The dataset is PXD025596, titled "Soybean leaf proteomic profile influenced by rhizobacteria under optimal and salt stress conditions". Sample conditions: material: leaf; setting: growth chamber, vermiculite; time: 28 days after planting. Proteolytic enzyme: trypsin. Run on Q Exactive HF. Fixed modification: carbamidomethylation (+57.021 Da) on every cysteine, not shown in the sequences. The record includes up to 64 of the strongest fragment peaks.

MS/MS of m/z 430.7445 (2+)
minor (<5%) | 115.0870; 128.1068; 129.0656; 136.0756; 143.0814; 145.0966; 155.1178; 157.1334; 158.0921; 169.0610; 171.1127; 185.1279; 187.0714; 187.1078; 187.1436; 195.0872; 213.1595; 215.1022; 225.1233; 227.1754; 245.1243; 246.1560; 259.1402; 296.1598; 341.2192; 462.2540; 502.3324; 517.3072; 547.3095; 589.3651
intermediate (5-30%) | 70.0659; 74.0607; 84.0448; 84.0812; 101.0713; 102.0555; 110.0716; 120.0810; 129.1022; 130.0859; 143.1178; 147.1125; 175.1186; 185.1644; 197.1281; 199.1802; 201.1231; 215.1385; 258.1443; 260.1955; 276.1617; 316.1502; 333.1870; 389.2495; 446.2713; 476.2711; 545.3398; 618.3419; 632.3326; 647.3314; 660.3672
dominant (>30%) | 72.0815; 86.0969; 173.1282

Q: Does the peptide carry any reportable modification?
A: Nope.

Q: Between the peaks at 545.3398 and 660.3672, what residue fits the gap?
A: Between the peaks lies a gap of 115.0274, matching aspartate (D), for which the residue mass is 115.0269.

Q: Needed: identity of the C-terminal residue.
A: Arginine, R.

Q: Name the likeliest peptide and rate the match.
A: TVDVIASR (prob. 99%)

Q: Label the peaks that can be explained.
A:
m/z 72.08: immonium V
m/z 74.06: a1
m/z 86.10: immonium L/I
m/z 157.13: int. IA-28
m/z 158.09: y1-17
m/z 173.13: a2
m/z 175.12: y1
m/z 185.13: int. IA
m/z 185.16: int. VI-28
m/z 187.11: int. VD-28
m/z 201.12: b2
m/z 213.16: int. VI
m/z 215.10: int. VD
m/z 245.12: y2-17
m/z 316.15: b3
m/z 333.19: y3
m/z 446.27: y4
m/z 545.34: y5
m/z 660.37: y6

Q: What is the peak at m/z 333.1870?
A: m/z 333.1870 is due to y3, that is, the last 3 residues (ASR), charge 1+.